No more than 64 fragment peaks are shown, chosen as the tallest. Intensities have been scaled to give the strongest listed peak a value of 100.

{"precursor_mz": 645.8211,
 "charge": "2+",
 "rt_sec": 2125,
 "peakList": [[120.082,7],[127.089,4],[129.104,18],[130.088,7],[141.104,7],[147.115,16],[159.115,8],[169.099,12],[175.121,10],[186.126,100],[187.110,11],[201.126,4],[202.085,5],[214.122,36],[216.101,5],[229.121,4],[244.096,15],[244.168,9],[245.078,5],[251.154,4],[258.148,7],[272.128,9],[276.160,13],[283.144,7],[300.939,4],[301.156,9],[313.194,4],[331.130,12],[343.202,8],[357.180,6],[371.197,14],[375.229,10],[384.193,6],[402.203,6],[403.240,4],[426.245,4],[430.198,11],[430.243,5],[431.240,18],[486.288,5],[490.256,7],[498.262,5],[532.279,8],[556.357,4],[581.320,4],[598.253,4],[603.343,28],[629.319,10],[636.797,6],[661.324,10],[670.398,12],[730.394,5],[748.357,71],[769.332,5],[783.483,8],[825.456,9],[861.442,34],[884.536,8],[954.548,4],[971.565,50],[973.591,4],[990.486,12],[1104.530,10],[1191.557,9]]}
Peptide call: VSNEISEEVER
P(correct): 0.99
Also possible: -
Modified residues: none | Formula: C52H87N15O23 | Precursor mass error: +13.7 ppm | Share of listed intensity explained: 32% | Bonds covered: 8 of 10 | From protein: N5-carboxyaminoimidazole ribonucleotide synthase (purK, A0AAW9K4F7) | Observed mass: 1289.628 Da
Peaks accounted for: 175.12: y1; 532.28: y4; 661.32: y5; 748.36: y6; 861.44: y7; 990.49: y8; 1104.53: y9; 1191.56: y10; 187.11: b2; 301.16: b3; 430.20: b4; 169.10: b2-H2O; 283.14: b3-H2O; 159.12: a2; 402.20: a4; 331.13: internal SNE; 357.18: internal NEI

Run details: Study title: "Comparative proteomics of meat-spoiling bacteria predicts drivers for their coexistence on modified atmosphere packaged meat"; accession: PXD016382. Sample conditions: material: bacterial cells; medium: meat simulation medium; time: exponential growth phase. The digest was prepared with trypsin. Instrument: Q Exactive HF-X; fragmentation: HCD.